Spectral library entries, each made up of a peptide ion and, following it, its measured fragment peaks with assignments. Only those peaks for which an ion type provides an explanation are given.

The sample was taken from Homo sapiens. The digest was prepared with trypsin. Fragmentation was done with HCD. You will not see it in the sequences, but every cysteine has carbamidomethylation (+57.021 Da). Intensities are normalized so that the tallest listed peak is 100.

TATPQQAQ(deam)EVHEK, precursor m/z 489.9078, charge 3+
  (102.056 36) <imm E>
  (110.072 31) <imm H>
  (129.103 100) <y1-H2O+>
  (130.087 29) <y1-NH3+>
  (145.098 81) <a2+>
  (147.113 63) <y1+>
  (173.093 65) <b2+>
  (258.146 20) <y2-H2O+>
  (413.217 32) <y3+>
  (540.755 19) <y9-NH3++>
  (597.794 36) <y10++>
  (641.328 19) <y5+>
  (770.368 19) <y6+>
  (841.408 23) <y7+>
  (969.463 18) <y8+>
ID confidence: 99%

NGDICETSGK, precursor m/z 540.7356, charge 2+
  (84.045 7) <imm E-H2O>
  (84.082 34) <imm K-NH3>
  (86.097 79) <imm L/I>
  (87.056 42) <a1+>
  (88.040 75) <imm D>
  (129.103 33) <y1-H2O+>
  (130.087 9) <y1-NH3+>
  (133.044 9) <imm C(cam)>
  (144.077 25) <a2+>
  (147.113 21) <y1+>
  (155.045 10) <b2-NH3+>
  (172.072 79) <b2+>
  (204.135 19) <y2+>
  (269.089 8) <b3-H2O+>
  (270.073 17) <b3-NH3+>
  (287.099 59) <b3+>
  (290.082 8) <internal-CE>
  (291.167 31) <y3+>
  (341.148 11) <y6++>
  (391.130 8) <internal-CET>
  (392.215 34) <y4+>
  (397.689 10) <y7++>
  (503.247 10) <y5-H2O+>
  (521.259 33) <y5+>
  (663.280 6) <y6-H2O+>
  (681.288 100) <y6+>
  (794.372 44) <y7+>
  (909.404 18) <y8+>
  (966.416 14) <y9+>
ID confidence: 99%

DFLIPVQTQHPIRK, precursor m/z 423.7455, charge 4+
  (120.081 54) <imm F>
  (129.103 32) <y1-H2O+>
  (130.087 15) <y1-NH3+>
  (147.113 22) <y1+>
  (235.108 100) <a2+>
  (263.103 71) <b2+>
  (325.187 17) <internal-PVQ>
  (325.709 11) <y5++>
  (376.187 65) <b3+>
  (440.263 18) <y7++>
  (489.274 18) <b4+>
  (495.284 32) <y8-H2O++>
  (495.782 55) <y8-NH3++>
  (504.293 19) <y8++>
  (513.353 87) <y4+>
  (602.352 19) <y10++>
  (650.413 25) <y5+>
  (778.472 10) <y6+>
ID confidence: 99%

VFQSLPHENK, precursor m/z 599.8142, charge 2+
  (84.045 17) <imm E-H2O>
  (84.082 16) <imm K-NH3>
  (86.097 26) <imm L/I>
  (101.072 41) <imm Q>
  (110.072 8) <imm H>
  (120.081 81) <imm F>
  (129.103 19) <y1-H2O+>
  (130.087 7) <y1-NH3+>
  (147.113 15) <y1+>
  (198.088 6) <internal-QS-H2O>
  (216.098 8) <internal-QS>
  (219.150 85) <a2+>
  (235.120 18) <internal-PH>
  (247.145 28) <b2+>
  (261.157 15) <y2+>
  (276.134 23) <internal-FQ>
  (312.659 6) <y5++>
  (364.162 12) <internal-PHE>
  (372.189 9) <y3-H2O+>
  (375.202 10) <b3+>
  (390.199 11) <y3+>
  (444.224 7) <b4-H2O+>
  (467.743 17) <y8-H2O++>
  (468.237 22) <y8-NH3++>
  (527.258 12) <y4+>
  (550.281 9) <y9++>
  (606.302 11) <y5-H2O+>
  (607.288 10) <y5-NH3+>
  (624.311 100) <y5+>
  (737.397 10) <y6+>
  (824.428 40) <y7+>
  (934.481 7) <y8-H2O+>
  (935.463 25) <y8-NH3+>
  (952.485 15) <y8+>
ID confidence: 99%